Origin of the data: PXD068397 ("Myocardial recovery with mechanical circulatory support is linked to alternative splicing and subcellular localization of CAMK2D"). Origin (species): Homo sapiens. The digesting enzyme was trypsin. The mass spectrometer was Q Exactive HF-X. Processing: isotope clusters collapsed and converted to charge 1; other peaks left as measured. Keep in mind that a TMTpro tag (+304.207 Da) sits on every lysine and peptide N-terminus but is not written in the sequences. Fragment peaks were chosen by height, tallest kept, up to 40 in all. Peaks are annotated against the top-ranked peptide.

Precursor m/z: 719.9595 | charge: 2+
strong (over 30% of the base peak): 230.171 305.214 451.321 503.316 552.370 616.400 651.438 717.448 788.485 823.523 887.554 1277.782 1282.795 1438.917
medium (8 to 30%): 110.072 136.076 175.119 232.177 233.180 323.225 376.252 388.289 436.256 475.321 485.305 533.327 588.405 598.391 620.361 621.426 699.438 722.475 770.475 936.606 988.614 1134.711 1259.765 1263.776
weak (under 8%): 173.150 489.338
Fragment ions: {"cleaved tag": 305.214, "y1": 451.321, "a2": 475.321, "b2-H2O": 485.305, "b2": 503.316, "y2": 552.370, "a3": 588.405, "b3-H2O": 598.391, "b3": 616.400, "y3": 651.438, "b4-H2O": 699.438, "b4": 717.448, "y4": 722.475, "b5-H2O": 770.475, "b5": 788.485, "y5": 823.523, "b6": 887.554, "y6": 936.606, "precursor": 1438.917}
First choice: PTITAVTK
How sure: 0.99
Modifications: only the fixed ones
Calculated monoisotopic mass: 1437.9052 Da
Precursor error: -0.5 ppm
Intensity explained: 60%
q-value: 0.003
Species: Homo sapiens
Order not shown by the fragments: P1-T2